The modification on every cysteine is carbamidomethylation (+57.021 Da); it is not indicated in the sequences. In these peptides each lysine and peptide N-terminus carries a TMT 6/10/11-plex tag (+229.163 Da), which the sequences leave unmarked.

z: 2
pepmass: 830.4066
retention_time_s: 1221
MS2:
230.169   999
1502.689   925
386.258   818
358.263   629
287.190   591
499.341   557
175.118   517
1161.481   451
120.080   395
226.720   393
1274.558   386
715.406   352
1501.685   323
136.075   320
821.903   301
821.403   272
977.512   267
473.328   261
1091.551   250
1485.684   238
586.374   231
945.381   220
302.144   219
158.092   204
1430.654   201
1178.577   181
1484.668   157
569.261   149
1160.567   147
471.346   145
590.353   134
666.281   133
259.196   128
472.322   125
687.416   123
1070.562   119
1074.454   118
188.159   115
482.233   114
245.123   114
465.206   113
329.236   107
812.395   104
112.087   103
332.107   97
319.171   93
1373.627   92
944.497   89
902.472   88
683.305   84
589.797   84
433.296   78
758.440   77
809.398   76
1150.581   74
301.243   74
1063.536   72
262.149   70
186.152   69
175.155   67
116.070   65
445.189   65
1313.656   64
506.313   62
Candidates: {"GVISEDFNSYGSR": "98%"}
Calculated mass: 1658.8103 Da; Precursor mass error: -7.0 ppm; Cleavages seen: 11 of 12; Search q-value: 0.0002; Observed mass: 1658.799 Da
Peak identities:
intact tag: 230.169
b(2): 386.258
a(2): 358.263
b(1): 287.190
b(3): 499.341
y(1): 175.118
y(10): 1161.481
Imm-F: 120.080
y(11): 1274.558
b(5): 715.406
Imm-Y: 136.075
precursor-NH3²⁺: 821.903
precursor-H2O²⁺: 821.403
b(7): 977.512
b(8): 1091.551
b(12): 1485.684
b(4): 586.374
y(3)-NH3: 302.144
y(1)-NH3: 158.092
b(9): 1178.577
y(5): 569.261
b(9)-H2O: 1160.567
a(3): 471.346
y(6)-NH3: 666.281
a(1): 259.196
a(5): 687.416
y(9): 1074.454
y(4): 482.233
y(2)-NH3: 245.123
y(4)-NH3: 465.206
Imm-R-NH3: 112.087
int SED: 332.107
y(3): 319.171
y(12): 1373.627
y(6): 683.305
a(9): 1150.581
y(2): 262.149
int ISED: 445.189

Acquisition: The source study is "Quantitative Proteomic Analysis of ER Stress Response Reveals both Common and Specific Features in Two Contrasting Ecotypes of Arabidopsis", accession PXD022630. The sample was sourced from Arabidopsis thaliana. The proteins underwent trypsin digestion. Spectra from Q Exactive, fragmentation method HCD.